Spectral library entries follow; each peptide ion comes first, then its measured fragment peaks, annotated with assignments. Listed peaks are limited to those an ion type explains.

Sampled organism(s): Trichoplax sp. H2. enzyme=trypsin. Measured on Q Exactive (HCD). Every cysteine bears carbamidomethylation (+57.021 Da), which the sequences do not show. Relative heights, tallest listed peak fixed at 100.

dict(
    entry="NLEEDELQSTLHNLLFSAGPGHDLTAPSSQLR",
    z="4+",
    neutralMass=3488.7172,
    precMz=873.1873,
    peaks=[
    (357.175, 71, "b3+"),
    (374.117, 23, "int. EED"),
    (687.377, 87, "y6+"),
    (689.856, 41, "y13++"),
    (718.363, 60, "y14++"),
    (753.880, 25, "y15++"),
    (758.410, 38, "y7+"),
    (797.397, 55, "y16++"),
    (840.425, 26, "y24+++"),
    (859.457, 45, "y8+"),
    (870.924, 44, "y17++"),
    (927.477, 25, "y18++"),
    (972.539, 35, "y9+"),
    (1002.172, 43, "y28+++"),
    (1045.188, 72, "y29+++"),
    (1087.573, 39, "y10+"),
    (1088.196, 100, "y30+++"),
    (1109.567, 39, "y21++"),
    (1260.146, 40, "y24++")
]
)
Probability: 0.99

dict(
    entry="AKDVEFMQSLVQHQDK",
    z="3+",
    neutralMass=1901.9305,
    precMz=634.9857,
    peaks=[
    (147.113, 25, "y1+"),
    (183.113, 26, "b2-NH3+"),
    (200.139, 100, "b2+"),
    (315.165, 20, "b3+"),
    (344.145, 30, "int. DVE"),
    (372.190, 19, "y3-H2O+"),
    (491.213, 22, "int. DVEF"),
    (527.256, 57, "y4+"),
    (638.288, 23, "y5-NH3+"),
    (655.313, 38, "y5+"),
    (690.342, 22, "b6+"),
    (754.381, 54, "y6+"),
    (852.401, 29, "y14++"),
    (867.466, 26, "y7+"),
    (954.497, 43, "y8+"),
    (1065.526, 20, "y9-NH3+"),
    (1082.552, 24, "y9+")
]
)
Probability: 0.99

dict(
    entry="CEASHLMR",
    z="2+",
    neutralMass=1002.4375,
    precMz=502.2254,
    peaks=[
    (84.045, 12, "E-H2O immonium"),
    (86.097, 16, "L/I immonium"),
    (110.071, 23, "H immonium"),
    (133.043, 55, "a1+"),
    (158.092, 6, "y1-NH3+"),
    (159.076, 5, "int. AS"),
    (175.119, 47, "y1+"),
    (262.085, 73, "a2+"),
    (272.068, 11, "b2-H2O+"),
    (278.654, 15, "y4++"),
    (290.080, 64, "b2+"),
    (306.159, 39, "y2+"),
    (322.169, 20, "y5++"),
    (357.688, 26, "y6++"),
    (361.116, 37, "b3+"),
    (419.243, 34, "y3+"),
    (493.708, 38, "prec-NH3++"),
    (556.301, 43, "y4+"),
    (643.335, 56, "y5+"),
    (714.371, 100, "y6+"),
    (843.411, 12, "y7+")
]
)
Probability: 0.99

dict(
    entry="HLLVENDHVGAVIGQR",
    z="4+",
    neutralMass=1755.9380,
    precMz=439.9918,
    peaks=[
    (143.118, 29, "int. AV-CO"),
    (171.112, 11, "int. AV"),
    (175.119, 49, "y1+"),
    (185.165, 72, "int. LV-CO"),
    (213.160, 26, "int. LV"),
    (223.155, 20, "a2+"),
    (251.150, 36, "b2+"),
    (284.196, 9, "int. AVI"),
    (346.224, 9, "b3-H2O+"),
    (360.198, 100, "y3+"),
    (473.281, 39, "y4+"),
    (479.740, 31, "b8++"),
    (529.273, 8, "b9++"),
    (557.783, 29, "b10++"),
    (593.302, 27, "b11++"),
    (821.414, 11, "b7+")
]
)
Probability: 0.99